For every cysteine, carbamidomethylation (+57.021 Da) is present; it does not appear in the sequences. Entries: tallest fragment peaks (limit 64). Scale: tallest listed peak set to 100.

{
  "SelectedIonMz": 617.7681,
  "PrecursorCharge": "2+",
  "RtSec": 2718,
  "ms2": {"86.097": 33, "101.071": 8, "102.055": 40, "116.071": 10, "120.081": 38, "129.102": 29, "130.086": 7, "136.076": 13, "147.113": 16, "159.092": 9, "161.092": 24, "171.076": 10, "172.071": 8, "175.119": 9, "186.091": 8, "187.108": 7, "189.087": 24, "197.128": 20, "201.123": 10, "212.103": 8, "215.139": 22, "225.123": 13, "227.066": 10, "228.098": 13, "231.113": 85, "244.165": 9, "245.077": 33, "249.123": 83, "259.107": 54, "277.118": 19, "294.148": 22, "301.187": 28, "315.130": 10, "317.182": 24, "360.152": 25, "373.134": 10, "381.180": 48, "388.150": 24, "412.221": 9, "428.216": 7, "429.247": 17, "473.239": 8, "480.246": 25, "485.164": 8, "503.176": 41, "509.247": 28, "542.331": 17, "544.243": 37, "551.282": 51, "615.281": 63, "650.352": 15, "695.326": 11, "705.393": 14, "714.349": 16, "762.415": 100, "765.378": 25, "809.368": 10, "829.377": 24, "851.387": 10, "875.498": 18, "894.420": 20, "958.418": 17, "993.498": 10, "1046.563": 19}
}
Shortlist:
1) EFEDVAYSM[Oxidation]K	firm, 99%
PTMs: oxidation on M9
Error: -0.6 ppm
Matched intensity: 51%
Cleavages seen: 8 of 9
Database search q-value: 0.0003
From protein: Ppic-type ppiase domain protein (PBR_2816, D8DZV5)
Position in protein: 197-206
Taxon: Segatella baroniae
Measured neutral mass: 1233.522 Da
Peak identities: 102.06 a1, 120.08 immonium F, 129.10 y1-H2O, 130.09 y1-NH3, 136.08 immonium Y, 147.11 y1, 249.12 a2, 259.11 b2-H2O, 277.12 b2, 294.15 y2, 317.18 y3-CH4SO, 381.18 y3, 388.15 b3-H2O, 480.25 y4-CH4SO, 503.18 b4-H2O, 544.24 y4, 551.28 y5-CH4SO, 615.28 y5, 650.35 y6-CH4SO, 714.35 y6, 765.38 y7-CH4SO, 829.38 y7, 894.42 y8-CH4SO, 958.42 y8
Probably co-isolated: TSGNIGYIQGPK (2+), giving 189.09 b2, 244.17 y2, 301.19 y3, 360.15 b4, 429.25 y4, 542.33 y5, 705.39 y6, 762.42 y7, 875.50 y8, 1046.56 y10

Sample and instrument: Species: Segatella baroniae B14. Enzymatic digestion was performed using trypsin. The instrument in this experiment was Q Exactive HF; ions were fragmented by HCD.